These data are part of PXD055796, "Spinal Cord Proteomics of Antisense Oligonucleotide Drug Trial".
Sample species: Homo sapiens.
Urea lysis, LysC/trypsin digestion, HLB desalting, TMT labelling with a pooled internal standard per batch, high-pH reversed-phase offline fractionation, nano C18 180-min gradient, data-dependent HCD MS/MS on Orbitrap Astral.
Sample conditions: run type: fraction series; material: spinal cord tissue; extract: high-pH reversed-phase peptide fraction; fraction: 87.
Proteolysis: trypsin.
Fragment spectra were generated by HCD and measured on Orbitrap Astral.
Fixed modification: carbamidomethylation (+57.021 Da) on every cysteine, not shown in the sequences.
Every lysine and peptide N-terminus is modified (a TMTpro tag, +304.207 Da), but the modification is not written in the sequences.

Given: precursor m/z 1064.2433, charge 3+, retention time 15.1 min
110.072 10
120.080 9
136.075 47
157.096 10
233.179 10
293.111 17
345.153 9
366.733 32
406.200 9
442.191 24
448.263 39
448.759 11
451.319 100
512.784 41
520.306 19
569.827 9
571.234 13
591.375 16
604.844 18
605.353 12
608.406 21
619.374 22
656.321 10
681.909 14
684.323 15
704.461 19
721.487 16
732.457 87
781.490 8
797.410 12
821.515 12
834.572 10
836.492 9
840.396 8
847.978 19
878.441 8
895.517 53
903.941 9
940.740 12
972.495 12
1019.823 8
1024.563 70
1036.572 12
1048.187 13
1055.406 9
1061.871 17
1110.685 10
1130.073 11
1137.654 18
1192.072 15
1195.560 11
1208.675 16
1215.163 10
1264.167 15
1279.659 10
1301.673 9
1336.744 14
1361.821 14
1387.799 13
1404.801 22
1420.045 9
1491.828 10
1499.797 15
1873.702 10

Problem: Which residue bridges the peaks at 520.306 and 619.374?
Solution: Difference 99.068, in line with valine (V) (residue mass 99.068).

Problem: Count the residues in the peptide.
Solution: Residues: 22.

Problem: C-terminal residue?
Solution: K (lysine).

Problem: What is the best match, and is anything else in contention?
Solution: TNVLYELAQYASEPSEQELLR[+0.9840]K [0.90]

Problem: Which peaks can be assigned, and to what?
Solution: 136.08 immonium Y; 293.11 int YE; 406.20 int LYE; 442.19 int PSEQ; 451.32 y1; 520.31 b2; 571.23 int PSEQE; 591.38 a3; 608.41 y2; 619.37 b3; 684.32 int PSEQEL; 704.46 y3-NH3; 721.49 y3; 732.46 b4; 834.57 y4; 895.52 b5; 1024.56 b6; 1137.65 b7; 1208.68 b8; 1336.74 b9; 1404.80 y9; 1499.80 b10

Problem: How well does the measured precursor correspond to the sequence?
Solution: Calc. m/z 1064.2424, error +0.8 ppm.

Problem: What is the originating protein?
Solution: NADPH--cytochrome P450 reductase (POR, P16435), residues 383 to 404.

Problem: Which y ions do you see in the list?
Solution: y1, y2, y3, y4 and y9.